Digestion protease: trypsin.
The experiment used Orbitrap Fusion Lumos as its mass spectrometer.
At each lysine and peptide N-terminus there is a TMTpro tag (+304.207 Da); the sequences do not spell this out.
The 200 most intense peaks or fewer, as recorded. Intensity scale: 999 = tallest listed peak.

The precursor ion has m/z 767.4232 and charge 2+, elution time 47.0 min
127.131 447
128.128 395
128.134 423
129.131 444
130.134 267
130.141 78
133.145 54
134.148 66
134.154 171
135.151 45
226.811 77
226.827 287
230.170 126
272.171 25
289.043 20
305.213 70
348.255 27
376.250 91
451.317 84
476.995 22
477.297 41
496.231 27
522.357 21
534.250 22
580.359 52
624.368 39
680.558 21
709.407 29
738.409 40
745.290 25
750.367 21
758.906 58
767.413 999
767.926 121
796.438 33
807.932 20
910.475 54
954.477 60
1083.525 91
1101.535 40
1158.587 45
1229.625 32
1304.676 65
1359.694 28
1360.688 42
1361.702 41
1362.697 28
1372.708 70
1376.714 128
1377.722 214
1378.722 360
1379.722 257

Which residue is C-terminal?
That is lysine (K).

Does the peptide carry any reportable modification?
None to report.

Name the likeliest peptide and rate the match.
ATFNSEEK (prob. 0.99)

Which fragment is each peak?
tag reporter 127.131, tag reporter 128.128, tag reporter 128.134, tag reporter 129.131, tag reporter 130.134, tag reporter 130.141, tag reporter 133.145, tag reporter 134.148, tag reporter 134.154, tag reporter 135.151, cleaved tag 305.213, a1+ 348.255, b1+ 376.250, y1+ 451.317, b2+ 477.297, y2+ 580.359, b3+ 624.368, y3+ 709.407, b4+ 738.409, precursor-NH3++ 758.906, y4+ 796.438, y5+ 910.475, b6+ 954.477, b7+ 1083.525, y7+ 1158.587

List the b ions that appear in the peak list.
b1, b2, b3, b4, b6 and b7.

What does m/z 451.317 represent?
m/z 451.317 is due to y1+, that is, the last residue (K), charge 1+.

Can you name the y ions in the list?
y1, y2, y3, y4, y5 and y7.

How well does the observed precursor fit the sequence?
Theoretical m/z 767.4239; mass error -0.9 ppm.